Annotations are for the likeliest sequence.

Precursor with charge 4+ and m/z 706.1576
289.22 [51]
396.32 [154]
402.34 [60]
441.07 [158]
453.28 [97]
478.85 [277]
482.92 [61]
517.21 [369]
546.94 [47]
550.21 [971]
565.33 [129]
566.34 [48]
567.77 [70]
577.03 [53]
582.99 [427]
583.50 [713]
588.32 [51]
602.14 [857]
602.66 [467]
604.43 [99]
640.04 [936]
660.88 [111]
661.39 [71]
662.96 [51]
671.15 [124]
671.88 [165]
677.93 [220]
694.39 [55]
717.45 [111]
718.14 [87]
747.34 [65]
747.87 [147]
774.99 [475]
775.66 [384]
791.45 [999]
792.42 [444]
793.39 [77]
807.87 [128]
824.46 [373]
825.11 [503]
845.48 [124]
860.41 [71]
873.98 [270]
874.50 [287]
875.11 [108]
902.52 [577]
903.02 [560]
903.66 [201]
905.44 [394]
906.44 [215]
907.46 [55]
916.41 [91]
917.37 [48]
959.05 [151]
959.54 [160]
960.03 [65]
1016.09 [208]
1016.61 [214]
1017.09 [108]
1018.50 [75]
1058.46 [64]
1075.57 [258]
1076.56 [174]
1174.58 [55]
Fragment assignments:
289.22: y2
402.34: y3
565.33: y4
694.39: y5
791.45: y6
396.32: y6^2+
905.44: y7
453.28: y7^2+
1018.50: y8
1075.57: y9
1174.58: y10
807.87: y14^2+
482.92: b3^2+
546.94: b4^2+
604.43: b5^2+
660.88: b6^2+
717.45: b7^2+
774.99: b8^2+
824.46: b9^2+
874.50: b10^2+
902.52: b11^2+
959.54: b12^2+
1016.61: b13^2+
1058.46: y9-NH3
566.34: y4 isotope
792.42: y6 isotope
906.44: y7 isotope
1076.56: y9 isotope
Top candidate: (+304.21)-QK(+304.21)VQDLLDVVGLNPEYINR (99%)
Modifications: a TMTpro tag on the N-terminus and a TMTpro tag on K2
Elemental formula: C114[13C]14H211N29[15N]4O37
Theoretical neutral mass: 2820.5995 Da
Mass error: +0.6 ppm
Share of listed intensity explained: 39%
Backbone bonds with an ion: 15 of 18
Source protein: Oligopeptide transport ATP-binding protein OppF (KY5_5215, A0A291QFJ7)
Protein positions: 178-196
Protein's organism: Streptomyces formicae
Neutral mass: 2820.601 Da

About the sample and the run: Organism of origin: Streptomyces formicae. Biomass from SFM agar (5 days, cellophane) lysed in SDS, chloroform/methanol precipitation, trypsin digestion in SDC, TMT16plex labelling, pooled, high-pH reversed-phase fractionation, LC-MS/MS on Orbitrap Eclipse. Experimental condition: material: whole-cell biomass; medium: SFM agar; time: 5 days growth. Digestion protease: trypsin. Mass spectrometer Orbitrap Eclipse, fragmentation CID. Fragment masses are of low resolution, good to about 0.5 m/z.